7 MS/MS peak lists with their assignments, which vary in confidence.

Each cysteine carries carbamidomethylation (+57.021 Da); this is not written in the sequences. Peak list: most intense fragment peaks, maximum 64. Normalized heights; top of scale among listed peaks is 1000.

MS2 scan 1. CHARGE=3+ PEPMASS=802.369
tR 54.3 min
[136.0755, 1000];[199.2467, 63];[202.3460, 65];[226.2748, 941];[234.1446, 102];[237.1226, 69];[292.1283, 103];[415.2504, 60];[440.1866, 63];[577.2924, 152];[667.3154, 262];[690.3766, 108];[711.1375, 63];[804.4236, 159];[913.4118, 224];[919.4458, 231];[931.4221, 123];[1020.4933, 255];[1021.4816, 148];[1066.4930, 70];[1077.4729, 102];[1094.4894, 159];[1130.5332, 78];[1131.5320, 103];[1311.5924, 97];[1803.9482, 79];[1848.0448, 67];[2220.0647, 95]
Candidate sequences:
- HSITNNYTYYQTN[+0.9840]NLSQQSK - 80%
- HSITNNYTYYQTNN[+0.9840]LSQQSK - 5%
The fragments leave the site open.
Source protein: DNA-directed RNA polymerase (rpoA, A0A218N9C3)
Matched peaks under the best match: 234.1446 (y_2); 577.2924 (y_5); 690.3766 (y_6); 804.4236 (y_7); 919.4458 (y_8); 1020.4933 (y_9); 667.3154 (b_6); 931.4221 (b_8); 1094.4894 (b_9); 237.1226 (y_4-NH3++); 1130.5332 (y_10-H2O); 1131.5320 (y_10-NH3); 913.4118 (b_8-H2O); 1066.4930 (a_9); 292.1283 (int YQ); 136.0755 (immonium Y)

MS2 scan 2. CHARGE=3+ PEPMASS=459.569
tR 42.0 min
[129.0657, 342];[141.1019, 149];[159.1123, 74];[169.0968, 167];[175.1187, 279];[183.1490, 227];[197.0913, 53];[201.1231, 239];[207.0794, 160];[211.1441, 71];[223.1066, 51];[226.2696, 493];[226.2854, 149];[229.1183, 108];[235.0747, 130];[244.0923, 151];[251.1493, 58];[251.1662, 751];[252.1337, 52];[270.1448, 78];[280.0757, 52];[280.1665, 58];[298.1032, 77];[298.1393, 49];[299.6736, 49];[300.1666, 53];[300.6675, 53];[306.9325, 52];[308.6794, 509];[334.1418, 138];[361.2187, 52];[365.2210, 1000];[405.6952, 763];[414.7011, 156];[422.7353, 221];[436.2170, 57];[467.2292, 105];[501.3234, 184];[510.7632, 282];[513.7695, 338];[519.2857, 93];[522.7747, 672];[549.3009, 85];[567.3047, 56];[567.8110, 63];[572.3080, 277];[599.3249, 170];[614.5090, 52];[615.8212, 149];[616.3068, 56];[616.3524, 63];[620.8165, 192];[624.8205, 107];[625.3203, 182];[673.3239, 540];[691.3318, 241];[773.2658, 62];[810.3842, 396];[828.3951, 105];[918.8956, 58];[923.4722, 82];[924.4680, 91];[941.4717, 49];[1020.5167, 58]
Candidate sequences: no confident match

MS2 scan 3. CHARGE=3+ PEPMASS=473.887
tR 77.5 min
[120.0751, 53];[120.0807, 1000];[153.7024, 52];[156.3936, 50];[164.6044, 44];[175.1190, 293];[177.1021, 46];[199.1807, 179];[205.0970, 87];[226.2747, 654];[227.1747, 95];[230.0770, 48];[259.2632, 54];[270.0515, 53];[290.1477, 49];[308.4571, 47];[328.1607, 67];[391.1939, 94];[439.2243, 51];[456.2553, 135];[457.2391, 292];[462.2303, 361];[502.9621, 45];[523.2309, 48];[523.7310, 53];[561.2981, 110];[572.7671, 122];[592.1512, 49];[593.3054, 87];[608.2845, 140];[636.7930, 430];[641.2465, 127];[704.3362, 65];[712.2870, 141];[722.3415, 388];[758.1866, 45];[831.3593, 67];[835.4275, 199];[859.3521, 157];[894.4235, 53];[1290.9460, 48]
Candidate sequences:
- FGAVEDAFVATDR plus a sodium ion in place of a proton (+21.982 Da), site not determined - 90%
Source protein: RRM domain-containing protein (CHLRE_09g392350v5, A0A2K3DDE6)
Matched peaks: 175.1190 (y_1); 290.1477 (y_2); 391.1939 (y_3); 462.2303 (y_4); 561.2981 (y_5); 894.4235 (y_8); 523.2309 (y_9++); 572.7671 (y_10++); 608.2845 (y_11++); 636.7930 (y_12++); 205.0970 (b_2); 641.2465 (b_6); 712.2870 (b_7); 859.3521 (b_8); 177.1021 (a_2); 831.3593 (a_8); 120.0807 (immonium F); 523.7310 (y_9++ iso1)

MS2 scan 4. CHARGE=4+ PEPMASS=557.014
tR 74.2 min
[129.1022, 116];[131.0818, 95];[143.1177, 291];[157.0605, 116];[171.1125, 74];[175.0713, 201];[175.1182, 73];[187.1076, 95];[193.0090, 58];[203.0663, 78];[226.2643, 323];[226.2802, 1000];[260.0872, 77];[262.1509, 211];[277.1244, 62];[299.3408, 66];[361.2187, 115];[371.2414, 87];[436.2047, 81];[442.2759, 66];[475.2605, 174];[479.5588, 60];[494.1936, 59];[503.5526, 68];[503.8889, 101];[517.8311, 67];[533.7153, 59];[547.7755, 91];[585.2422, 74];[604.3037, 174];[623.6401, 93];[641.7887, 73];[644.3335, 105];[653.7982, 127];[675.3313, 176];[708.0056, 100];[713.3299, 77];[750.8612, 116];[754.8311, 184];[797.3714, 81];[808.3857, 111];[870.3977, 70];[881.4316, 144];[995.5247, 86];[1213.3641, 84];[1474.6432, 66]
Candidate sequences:
- SDGVKDELVLQGNDLENVSR plus a calcium ion in place of two protons (+37.947 Da), site not determined - 90%
Source protein: Large ribosomal subunit protein uL6 alpha-beta domain-containing protein (CHLRE_12g494050v5, A8JDP4)
Matched peaks: 175.1182 (y_1); 262.1509 (y_2); 361.2187 (y_3); 475.2605 (y_4); 604.3037 (y_5); 585.2422 (y_10++); 641.7887 (y_11++); 713.3299 (y_19+++); 203.0663 (b_2); 260.0872 (b_3); 754.8311 (b_14++); 175.0713 (a_2)

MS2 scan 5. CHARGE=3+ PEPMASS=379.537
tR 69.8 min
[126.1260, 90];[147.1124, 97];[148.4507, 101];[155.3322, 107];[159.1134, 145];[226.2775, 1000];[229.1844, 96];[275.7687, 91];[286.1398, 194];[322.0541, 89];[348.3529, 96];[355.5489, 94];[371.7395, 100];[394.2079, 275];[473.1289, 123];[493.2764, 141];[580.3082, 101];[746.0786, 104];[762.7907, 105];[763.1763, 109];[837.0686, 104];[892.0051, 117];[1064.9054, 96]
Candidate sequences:
- LGDLSASVGW[+3.9949]K - 90%
Molecular formula: C50H81N13O17; Backbone bonds with an ion: 5 of 10; Source protein: 60S ribosomal protein L13a (CHLRE_12g532550v5, A0A2K3D4X3)
Matched peaks: 147.1124 (y_1); 394.2079 (y_3); 493.2764 (y_4); 580.3082 (y_5); 286.1398 (b_3)

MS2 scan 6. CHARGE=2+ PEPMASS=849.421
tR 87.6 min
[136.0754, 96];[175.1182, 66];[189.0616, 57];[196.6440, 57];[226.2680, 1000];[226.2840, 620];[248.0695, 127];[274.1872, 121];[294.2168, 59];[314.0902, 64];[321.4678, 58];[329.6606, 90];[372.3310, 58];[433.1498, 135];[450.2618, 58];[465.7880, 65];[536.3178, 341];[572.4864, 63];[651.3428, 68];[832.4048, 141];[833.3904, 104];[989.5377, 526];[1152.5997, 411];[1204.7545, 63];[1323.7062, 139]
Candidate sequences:
- SCQGIYPLQN[+0.9840]TFIR - 98%
Molecular formula: C75H116N20O23S; Backbone bonds with an ion: 7 of 13; Source protein: Small ribosomal subunit protein eS1 (CHLREDRAFT_168484, A8HS48)
Matched peaks: 175.1182 (y_1); 536.3178 (y_4); 651.3428 (y_5); 989.5377 (y_8); 1152.5997 (y_9); 248.0695 (b_2); 433.1498 (b_4); 136.0754 (immonium Y)

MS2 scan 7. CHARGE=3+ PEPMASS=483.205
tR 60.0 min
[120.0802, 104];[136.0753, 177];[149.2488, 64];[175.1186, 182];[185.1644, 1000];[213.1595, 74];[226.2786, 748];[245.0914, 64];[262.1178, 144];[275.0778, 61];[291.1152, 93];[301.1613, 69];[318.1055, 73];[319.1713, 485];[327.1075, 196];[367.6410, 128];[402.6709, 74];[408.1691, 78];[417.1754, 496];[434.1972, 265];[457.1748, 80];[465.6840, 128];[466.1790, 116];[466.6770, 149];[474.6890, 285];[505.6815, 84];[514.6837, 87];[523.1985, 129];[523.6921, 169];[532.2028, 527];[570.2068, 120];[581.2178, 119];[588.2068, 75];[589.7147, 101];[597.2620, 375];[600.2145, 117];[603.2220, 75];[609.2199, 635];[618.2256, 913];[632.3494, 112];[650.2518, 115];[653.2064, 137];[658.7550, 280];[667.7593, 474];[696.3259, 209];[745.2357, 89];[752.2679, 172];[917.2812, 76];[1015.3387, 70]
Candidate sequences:
- LVGDDDVVYDSGR and a calcium ion in place of two protons (+37.947 Da), position not fixed by the fragments - 90%
Source protein: Iron-sulfur cluster biosynthesis family (CHLRE_07g338350v5, A0A2K3DKE5)
Matched peaks: 175.1186 (y_1); 319.1713 (y_3); 434.1972 (y_4); 597.2620 (y_5); 696.3259 (y_6); 474.6890 (y_8++); 532.2028 (y_9++); 589.7147 (y_10++); 618.2256 (y_11++); 667.7593 (y_12++); 213.1595 (b_2); 653.2064 (b_6); 752.2679 (b_7); 301.1613 (y_3-H2O); 417.1754 (y_4-NH3); 465.6840 (y_8-H2O++); 466.1790 (y_8-NH3++); 523.1985 (y_9-H2O++); 523.6921 (y_9-NH3++); 609.2199 (y_11-H2O++); 658.7550 (y_12-H2O++); 185.1644 (a_2); 136.0753 (immonium Y)

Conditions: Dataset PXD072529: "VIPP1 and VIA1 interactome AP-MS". The study covers Synechocystis sp. PCC 6803 and Chlamydomonas reinhardtii. Recorded for this sample: extract: co-immunoprecipitation eluate, in-gel trypsin digest. Cleaved with trypsin. Ions fragmented via HCD.